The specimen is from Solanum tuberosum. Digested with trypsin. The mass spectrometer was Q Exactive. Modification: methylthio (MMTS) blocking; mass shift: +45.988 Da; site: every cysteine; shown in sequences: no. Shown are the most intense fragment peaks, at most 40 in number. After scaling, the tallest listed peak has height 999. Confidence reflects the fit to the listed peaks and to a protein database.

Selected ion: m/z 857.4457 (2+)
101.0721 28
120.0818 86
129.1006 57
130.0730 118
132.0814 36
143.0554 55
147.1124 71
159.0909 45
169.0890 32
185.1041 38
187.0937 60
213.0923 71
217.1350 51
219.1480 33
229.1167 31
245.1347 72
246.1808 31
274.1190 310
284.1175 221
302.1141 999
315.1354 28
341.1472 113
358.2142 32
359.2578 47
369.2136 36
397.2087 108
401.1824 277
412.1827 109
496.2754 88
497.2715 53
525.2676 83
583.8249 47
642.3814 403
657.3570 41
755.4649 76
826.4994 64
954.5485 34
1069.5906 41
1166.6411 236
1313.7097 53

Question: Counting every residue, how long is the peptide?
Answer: The peptide is 15 residues long.

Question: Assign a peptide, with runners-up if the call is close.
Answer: DWVFPDQALPADLVK (99%)

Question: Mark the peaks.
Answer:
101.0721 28 immonium Q
120.0818 86 immonium F
129.1006 57 y1-H2O
130.0730 118 n/a
132.0814 36 n/a
143.0554 55 n/a
147.1124 71 y1
159.0909 45 immonium W
169.0890 32 n/a
185.1041 38 n/a
187.0937 60 n/a
213.0923 71 n/a
217.1350 51 n/a
219.1480 33 n/a
229.1167 31 internal-DL
245.1347 72 n/a
246.1808 31 y2
274.1190 310 a2
284.1175 221 n/a
302.1141 999 b2
315.1354 28 n/a
341.1472 113 internal-PDQ
358.2142 32 n/a
359.2578 47 n/a
369.2136 36 n/a
397.2087 108 internal-LPAD
401.1824 277 b3
412.1827 109 internal-PDQA
496.2754 88 internal-PADLV
497.2715 53 n/a
525.2676 83 internal-PDQAL
583.8249 47 y11^2+
642.3814 403 y6
657.3570 41 y12^2+
755.4649 76 y7
826.4994 64 y8
954.5485 34 n/a
1069.5906 41 y10
1166.6411 236 y11
1313.7097 53 y12

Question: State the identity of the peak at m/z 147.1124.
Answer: It is y1 at m/z 147.1124: the last residue (K), charge 1+.